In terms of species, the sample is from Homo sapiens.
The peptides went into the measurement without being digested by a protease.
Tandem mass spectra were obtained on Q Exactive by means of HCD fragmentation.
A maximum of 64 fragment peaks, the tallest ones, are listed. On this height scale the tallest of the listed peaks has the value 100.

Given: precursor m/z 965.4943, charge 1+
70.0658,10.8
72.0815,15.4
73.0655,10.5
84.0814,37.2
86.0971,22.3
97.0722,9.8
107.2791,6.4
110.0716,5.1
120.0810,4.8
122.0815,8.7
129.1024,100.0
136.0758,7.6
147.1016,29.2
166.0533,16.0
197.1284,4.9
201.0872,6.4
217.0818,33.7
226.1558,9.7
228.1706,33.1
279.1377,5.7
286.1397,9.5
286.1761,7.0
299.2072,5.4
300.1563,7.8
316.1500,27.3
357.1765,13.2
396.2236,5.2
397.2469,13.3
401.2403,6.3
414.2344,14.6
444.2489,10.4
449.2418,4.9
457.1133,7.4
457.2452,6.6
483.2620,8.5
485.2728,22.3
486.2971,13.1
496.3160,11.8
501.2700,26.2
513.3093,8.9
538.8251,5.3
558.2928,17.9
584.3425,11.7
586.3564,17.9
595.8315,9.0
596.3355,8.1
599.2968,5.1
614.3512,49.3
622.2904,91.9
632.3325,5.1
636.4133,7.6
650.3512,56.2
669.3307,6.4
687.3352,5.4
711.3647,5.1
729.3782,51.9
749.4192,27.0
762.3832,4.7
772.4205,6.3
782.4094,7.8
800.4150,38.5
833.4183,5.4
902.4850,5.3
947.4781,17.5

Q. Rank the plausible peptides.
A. SEVKGLDAF (confidence 0.99)

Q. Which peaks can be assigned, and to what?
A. 72.0815 = imm V | 84.0814 = imm K-NH3 | 86.0971 = imm L/I | 120.0810 = imm F | 217.0818 = b2 | 286.1397 = internal-GLD | 299.2072 = internal-KGL | 300.1563 = internal-LDA | 316.1500 = b3 | 357.1765 = internal-GLDA | 414.2344 = internal-EVKG | 444.2489 = b4 | 501.2700 = b5 | 586.3564 = a6 | 596.3355 = b6-H2O | 614.3512 = b6 | 650.3512 = y6 | 711.3647 = b7-H2O | 729.3782 = b7 | 749.4192 = y7 | 772.4205 = a8 | 782.4094 = b8-H2O | 800.4150 = b8 | 947.4781 = prec-H2O

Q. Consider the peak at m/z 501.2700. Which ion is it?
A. The signal at m/z 501.2700 corresponds to b5, namely the first 5 residues (SEVKG), charge 1+.

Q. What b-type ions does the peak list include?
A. b2, b3, b4, b5, b6, b7 and b8.